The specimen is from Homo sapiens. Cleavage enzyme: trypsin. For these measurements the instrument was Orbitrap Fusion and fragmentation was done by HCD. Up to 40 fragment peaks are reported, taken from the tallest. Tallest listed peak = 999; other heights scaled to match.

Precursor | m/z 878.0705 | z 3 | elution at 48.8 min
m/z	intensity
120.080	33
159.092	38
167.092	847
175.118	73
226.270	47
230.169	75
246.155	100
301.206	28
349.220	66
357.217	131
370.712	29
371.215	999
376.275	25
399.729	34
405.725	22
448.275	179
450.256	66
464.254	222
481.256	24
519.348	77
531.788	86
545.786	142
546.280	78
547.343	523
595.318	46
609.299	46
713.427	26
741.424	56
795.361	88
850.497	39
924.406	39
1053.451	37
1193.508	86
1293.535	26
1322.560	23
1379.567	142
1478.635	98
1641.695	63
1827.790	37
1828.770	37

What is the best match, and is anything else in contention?
#1 (tmt)-AFVH(cam)WYVGEGM(ox)EEGEFSEAR [highly likely]

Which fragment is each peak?
  120.080 F immonium
  159.092 W immonium
  175.118 y(1)
  230.169 whole tag
  246.155 y(2)
  301.206 b(1)
  371.215 b(4)++
  448.275 b(2)
  464.254 b(5)++
  519.348 a(3)
  545.786 b(6)++
  547.343 b(3)
  595.318 b(7)++
  609.299 y(5)
  713.427 a(4)
  741.424 b(4)
  795.361 y(7)
  924.406 y(8)
  1053.451 y(9)
  1193.508 y(11)-CH4SO
  1379.567 y(13)-CH4SO
  1478.635 y(14)-CH4SO
  1641.695 y(15)-CH4SO

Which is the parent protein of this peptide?
Tubulin alpha-1A chain (TUBA1A, Q71U36), residues 403 to 422 (other genes whose proteins hold it: 6).

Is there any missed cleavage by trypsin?
No site was missed.